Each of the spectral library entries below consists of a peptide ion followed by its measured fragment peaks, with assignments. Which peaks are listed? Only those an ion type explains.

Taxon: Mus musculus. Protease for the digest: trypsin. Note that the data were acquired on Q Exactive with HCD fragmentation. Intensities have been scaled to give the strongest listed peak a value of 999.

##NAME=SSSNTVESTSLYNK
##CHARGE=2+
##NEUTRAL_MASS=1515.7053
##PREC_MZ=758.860
Ion m/z            RelativeIntensity  Ion
========================================================
129.102            321                y1-H2O
147.113            218                y1
175.071            418                b2
202.081            268                int(SN)
261.154            725                y2
358.136            234                b4-H2O
424.221            563                y3
459.183            428                b5-H2O
725.383            268                y6
812.415            330                y7
941.462            999                y8
1040.516           606                y9
1141.557           424                y10
Posterior probability: 0.99

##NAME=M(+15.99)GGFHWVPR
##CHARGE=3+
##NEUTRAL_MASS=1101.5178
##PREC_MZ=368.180
Ion m/z            RelativeIntensity  Ion
========================================================
104.053            103                immonium M
110.072            814                immonium H
112.087            49                 immonium R-NH3
120.081            636                immonium F
136.589            38                 y2^2+
158.092            42                 y1-NH3
159.092            629                immonium W
175.119            475                y1
198.088            59                 b3-CH4SO
254.162            41                 y2-H2O
255.145            228                y2-NH3
270.649            118                y4-NH3^2+
272.171            999                y2
279.161            38                 y4^2+
345.156            51                 b4-CH4SO
346.847            251                precursor-CH4SO^3+
347.693            118                y5^2+
362.505            67                 precursor-NH3^3+
371.240            340                y3
399.178            44                 int(GGFH)
421.226            48                 y6^2+
478.244            83                 y8^2+
482.211            131                b5-CH4SO
557.319            506                y4
Posterior probability: 0.99

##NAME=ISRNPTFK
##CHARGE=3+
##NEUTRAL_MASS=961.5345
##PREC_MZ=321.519
Ion m/z            RelativeIntensity  Ion
========================================================
70.066             343                immonium P
74.061             91                 y1^2+
84.081             193                immonium K-NH3
86.097             999                immonium L/I
87.056             35                 immonium N
112.087            29                 immonium R-NH3
120.081            167                immonium F
129.102            235                y1-H2O
130.086            134                y1-NH3
147.113            193                y1
246.644            49                 y4^2+
276.169            25                 y2-H2O
294.181            74                 y2
358.183            67                 int(SRN)
395.228            26                 y3
416.228            46                 y7-H2O^2+
416.723            30                 y7-NH3^2+
425.230            216                y7^2+
471.265            35                 b4
Posterior probability: 0.99